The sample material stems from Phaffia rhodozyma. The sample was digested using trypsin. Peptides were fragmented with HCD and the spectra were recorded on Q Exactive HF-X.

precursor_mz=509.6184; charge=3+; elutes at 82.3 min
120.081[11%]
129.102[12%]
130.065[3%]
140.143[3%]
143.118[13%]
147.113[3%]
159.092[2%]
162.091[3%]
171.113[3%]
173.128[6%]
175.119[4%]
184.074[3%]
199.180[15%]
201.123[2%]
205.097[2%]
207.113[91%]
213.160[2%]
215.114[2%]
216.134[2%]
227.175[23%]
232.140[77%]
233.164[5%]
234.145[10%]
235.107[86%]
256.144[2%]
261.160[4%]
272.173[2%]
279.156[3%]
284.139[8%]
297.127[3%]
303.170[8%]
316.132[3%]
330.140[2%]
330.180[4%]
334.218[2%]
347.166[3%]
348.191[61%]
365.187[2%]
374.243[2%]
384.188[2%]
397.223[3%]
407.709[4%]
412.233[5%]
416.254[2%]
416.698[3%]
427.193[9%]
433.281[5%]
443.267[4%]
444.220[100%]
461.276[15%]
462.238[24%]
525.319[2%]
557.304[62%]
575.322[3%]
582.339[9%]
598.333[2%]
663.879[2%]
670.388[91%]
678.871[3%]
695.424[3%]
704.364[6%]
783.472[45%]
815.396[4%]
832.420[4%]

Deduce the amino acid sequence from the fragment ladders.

In neutral form, the 3+ precursor at m/z 509.6184 has a mass of 1525.833 Da.

y series, C-terminal residue first, counted from water plus a proton (19.018):
y1 147.113: +128.095 = K
y2 234.145: +87.032 = S
y3 365.187: +131.042 = M
y4 462.238: +97.051 = P
y5 575.322: +113.084 = L/I
y6 704.364: +129.042 = E
y7 832.420: +128.056 = Q
Mass difference, last y ion to MH+: 694.42 = residues not identified by this step

Take a proton (1.007) as the start and read the b series from the N-terminus:
b2 171.113: +170.106 = a gap (could be A + V, or G + L/I, in either order)
b(n) 582.339: +411.226 = residues not identified by this step
b(n) 695.424: +113.085 = L/I

Putting the steps together: [gap 170.106][gap 411.226]LQELPMSK. This is not a full sequence. L is written for L/I.

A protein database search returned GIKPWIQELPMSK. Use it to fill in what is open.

GI weighs 170.106, for the gap of 170.106.
KPW weighs 411.227, for the gap of 411.226.
Total: 1525.833 Da calculated, 1525.833 Da from the precursor.

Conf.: 0.99
Fragment annotation: {"y4": 462.238, "a2": 143.118, "y1-H2O": 129.102, "y2": 234.145, "b5": 582.339, "y6": 704.364, "internal KPW": 412.233, "y7-NH3": 815.396, "y7-H2O(2+)": 407.709, "y7": 832.420, "y5": 575.322, "b2": 171.113, "internal PWI": 397.223, "b6": 695.424, "y5-H2O(2+)": 279.156, "y1": 147.113, "y11(2+)": 678.871, "internal PMS": 316.132, "internal IKPW": 525.319, "y2-H2O": 216.134, "y3": 365.187, "immonium W": 159.092}
Probable co-eluting peptide: SFILIPDGR (2+), giving y1 175.119, y2 232.140, b2 235.107, y3 347.166, b3 348.191, y4 444.220, b4 461.276, y5 557.304, y6 670.388, y7 783.472